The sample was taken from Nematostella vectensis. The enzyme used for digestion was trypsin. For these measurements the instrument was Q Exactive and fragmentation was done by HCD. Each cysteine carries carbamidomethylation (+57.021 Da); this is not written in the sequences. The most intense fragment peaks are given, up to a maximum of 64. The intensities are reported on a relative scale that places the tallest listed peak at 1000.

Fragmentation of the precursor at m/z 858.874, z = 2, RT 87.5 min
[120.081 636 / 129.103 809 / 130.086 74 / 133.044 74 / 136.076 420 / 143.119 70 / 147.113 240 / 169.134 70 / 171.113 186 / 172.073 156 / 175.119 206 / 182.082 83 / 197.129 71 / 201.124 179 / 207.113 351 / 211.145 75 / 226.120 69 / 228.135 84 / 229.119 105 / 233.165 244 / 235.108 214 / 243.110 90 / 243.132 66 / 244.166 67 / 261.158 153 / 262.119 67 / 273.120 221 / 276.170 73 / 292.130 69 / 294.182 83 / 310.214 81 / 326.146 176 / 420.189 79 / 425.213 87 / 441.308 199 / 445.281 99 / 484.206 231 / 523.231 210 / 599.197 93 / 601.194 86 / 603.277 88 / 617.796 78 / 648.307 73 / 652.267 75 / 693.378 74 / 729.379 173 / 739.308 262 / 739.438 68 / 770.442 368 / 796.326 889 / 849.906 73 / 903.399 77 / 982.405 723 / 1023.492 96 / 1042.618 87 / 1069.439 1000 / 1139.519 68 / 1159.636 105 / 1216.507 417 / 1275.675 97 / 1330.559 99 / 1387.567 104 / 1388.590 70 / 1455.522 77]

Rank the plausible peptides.
LDTGNFSWGSESCTR
P(correct): 0.99

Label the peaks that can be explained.
120.081 (immonium F); 133.044 (immonium C(cam)); 172.073 (GN internal); 175.119 (y1); 201.124 (a2); 207.113 (FS-CO internal); 229.119 (b2); 235.108 (FS internal); 262.119 (NF internal); 273.120 (TGN internal); 276.170 (y2); 420.189 (TGNF internal); 484.206 (b5-NH3); 523.231 (y4); 648.307 (b6); 652.267 (y5); 739.308 (y6); 796.326 (y7); 903.399 (b8-H2O); 982.405 (y8); 1069.439 (y9); 1216.507 (y10); 1330.559 (y11); 1387.567 (y12)

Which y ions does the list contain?
y1, y2, y4, y5, y6, y7, y8, y9, y10, y11 and y12.

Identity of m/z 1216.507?
The annotation at m/z 1216.507 is y10, which stands for the last 10 residues (FSWGSESCTR), charge 1+.